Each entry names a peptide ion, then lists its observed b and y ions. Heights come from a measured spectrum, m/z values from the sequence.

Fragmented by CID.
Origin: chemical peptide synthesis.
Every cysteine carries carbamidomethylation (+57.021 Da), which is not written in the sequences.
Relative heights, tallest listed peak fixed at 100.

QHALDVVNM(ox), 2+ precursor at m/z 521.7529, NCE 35
<pre>
166.053 [15%] = y1
266.125 [1%] = b2
280.096 [82%] = y2
337.162 [2%] = b3
379.165 [38%] = y3
382.208 [2%] = b7²⁺
450.246 [7%] = b4
478.233 [8%] = y4
565.273 [6%] = b5
593.260 [6%] = y5
664.341 [51%] = b6
763.410 [100%] = b7
777.381 [2%] = y7
877.453 [25%] = b8
</pre>

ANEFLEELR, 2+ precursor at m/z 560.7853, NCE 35
<pre>
175.119 [7%] = y1
186.087 [15%] = b2
288.203 [19%] = y2
315.130 [24%] = b3
417.246 [61%] = y3
462.198 [23%] = b4
468.245 [7%] = y7²⁺
525.267 [13%] = y8²⁺
546.288 [78%] = y4
575.282 [26%] = b5
659.372 [100%] = y5
704.325 [12%] = b6
806.441 [83%] = y6
833.368 [8%] = b7
935.483 [50%] = y7
946.452 [10%] = b8
</pre>

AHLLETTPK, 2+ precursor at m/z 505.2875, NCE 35
<pre>
209.103 [50%] = b2
244.166 [8%] = y2
322.187 [38%] = b3
345.213 [4%] = y3
435.271 [7%] = b4
446.261 [11%] = y4
469.769 [28%] = y8²⁺
564.314 [12%] = b5
575.304 [13%] = y5
665.362 [4%] = b6
688.388 [53%] = y6
766.409 [9%] = b7
801.472 [100%] = y7
</pre>